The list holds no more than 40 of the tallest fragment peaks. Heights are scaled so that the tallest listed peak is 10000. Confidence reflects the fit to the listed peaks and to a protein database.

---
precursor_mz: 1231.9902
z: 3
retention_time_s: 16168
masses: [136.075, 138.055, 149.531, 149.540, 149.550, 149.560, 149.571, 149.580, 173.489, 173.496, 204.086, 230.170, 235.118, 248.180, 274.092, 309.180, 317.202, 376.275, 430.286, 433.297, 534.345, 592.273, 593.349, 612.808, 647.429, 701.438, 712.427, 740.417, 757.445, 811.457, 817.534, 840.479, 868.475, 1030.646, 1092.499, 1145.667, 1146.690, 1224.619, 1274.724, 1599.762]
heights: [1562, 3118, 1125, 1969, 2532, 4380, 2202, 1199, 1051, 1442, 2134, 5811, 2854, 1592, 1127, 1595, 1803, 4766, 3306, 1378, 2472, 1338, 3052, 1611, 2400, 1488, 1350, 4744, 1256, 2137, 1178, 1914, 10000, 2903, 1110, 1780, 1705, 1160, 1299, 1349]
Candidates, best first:
1. (+229.16)-SIYFQPPSFYVSAQDLPHIEN(+0.98)GGVAVLTGK(+229.16) (0.90)
Theoretical neutral mass: 3692.9496 Da
Explained intensity: 62%
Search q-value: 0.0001
Taxon: Sus scrofa
Measured neutral mass: 3692.949 Da
Stretches of unproven order: P6-L16, P17-I19, G22-V24, A25-V26
Ion assignments: y(1) at 376.275, y(2) at 433.297, y(3) at 534.345, y(4) at 647.429, y(6) at 817.534, y(9) at 1030.646, y(10) at 1145.667, y(11) at 1274.724, y(14)++ at 811.457, b(1) at 317.202, b(2) at 430.286, b(3) at 593.349, b(4) at 740.417, b(5) at 868.475, a(4) at 712.427, a(5) at 840.479, int PH at 235.118, int PPSFY at 592.273, immonium Y at 136.075, intact tag at 230.170

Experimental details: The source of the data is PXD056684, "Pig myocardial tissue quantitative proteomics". organism=Sus scrofa domesticus. Conditions of this sample: strain: Large White; material: myocardial tissue. Digestion enzyme: trypsin. The peptide ions were fragmented by HCD; the mass spectrometer was Orbitrap Fusion.